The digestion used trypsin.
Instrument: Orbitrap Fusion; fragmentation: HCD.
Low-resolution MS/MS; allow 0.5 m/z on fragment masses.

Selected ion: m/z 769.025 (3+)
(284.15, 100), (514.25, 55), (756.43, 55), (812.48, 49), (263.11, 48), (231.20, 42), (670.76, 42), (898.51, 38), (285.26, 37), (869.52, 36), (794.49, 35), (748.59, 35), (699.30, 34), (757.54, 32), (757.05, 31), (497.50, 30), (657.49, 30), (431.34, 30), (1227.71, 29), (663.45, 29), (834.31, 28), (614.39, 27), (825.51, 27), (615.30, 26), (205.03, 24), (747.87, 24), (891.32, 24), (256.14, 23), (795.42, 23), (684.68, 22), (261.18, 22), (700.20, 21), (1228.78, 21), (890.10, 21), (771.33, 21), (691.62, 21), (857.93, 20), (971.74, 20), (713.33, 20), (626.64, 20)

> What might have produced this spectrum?
LM(+15.99)EGEHVGPFNLGNPGEFTML
Confidence: 99%

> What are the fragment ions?
* 261.18 = b(2)
* 263.11 = y(2)
* 614.39 = b(11) 2+
* 670.76 = b(12) 2+
* 699.30 = b(13) 2+
* 713.33 = b(6)
* 756.43 = b(14) 2+
* 794.49 = y(7)
* 795.42 = y(7) iso1
* 812.48 = b(7)
* 869.52 = b(8)
* 971.74 = b(18) 2+
* 1227.71 = b(11)
* 1228.78 = b(11) iso1

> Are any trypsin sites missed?
The peptide contains none.

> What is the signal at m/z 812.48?
You are looking at b(7) at m/z 812.48, which corresponds to the first 7 residues (LMEGEHV), charge 1+.

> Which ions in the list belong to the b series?
b2, b6, b7, b8, b11, b12, b13, b14 and b18.

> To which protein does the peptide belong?
UDP-glucuronic acid decarboxylase 2 (UXS2, Q9LZI2), residues 342 to 362; the same sequence is also encoded elsewhere (other genes: 5).